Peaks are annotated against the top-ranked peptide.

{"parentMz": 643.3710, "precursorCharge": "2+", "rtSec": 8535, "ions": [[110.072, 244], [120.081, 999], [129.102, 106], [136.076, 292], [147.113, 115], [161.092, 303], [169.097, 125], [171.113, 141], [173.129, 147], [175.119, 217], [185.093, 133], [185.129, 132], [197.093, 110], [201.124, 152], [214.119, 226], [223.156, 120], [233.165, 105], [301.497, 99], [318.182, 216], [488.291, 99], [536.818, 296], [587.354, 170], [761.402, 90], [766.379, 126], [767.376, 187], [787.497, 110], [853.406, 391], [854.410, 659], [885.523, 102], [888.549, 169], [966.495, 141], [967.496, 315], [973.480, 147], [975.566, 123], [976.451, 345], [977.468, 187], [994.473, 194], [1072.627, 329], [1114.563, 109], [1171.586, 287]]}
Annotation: y10 = 1072.627; y10++ = 536.818; b2 = 214.119; y8 = 888.549; y9 = 975.566; y1 = 147.113; y7 = 787.497; b2-NH3 = 197.093; y1-H2O = 129.102; y9++ = 488.291
Peptide: VNPSTALTLLEK (strong, 90%)
Modified residues: none; Precursor error: -1.1 ppm; Cleavages seen: 5 of 11; Precursor neutral mass: 1284.727 Da; Residues whose order the peaks leave open: V1-N2, A6-E11

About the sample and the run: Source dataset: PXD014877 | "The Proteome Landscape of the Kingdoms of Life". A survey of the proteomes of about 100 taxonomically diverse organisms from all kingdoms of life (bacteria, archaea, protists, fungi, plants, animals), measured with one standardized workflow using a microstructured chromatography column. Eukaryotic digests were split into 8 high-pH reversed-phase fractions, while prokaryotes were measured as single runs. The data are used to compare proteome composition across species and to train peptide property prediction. Experimental condition: organism: Gallus gallus; fraction: high-pH fraction 7. Protein cleavage by trypsin. The measurements used Q Exactive as the mass spectrometer and HCD for fragmentation.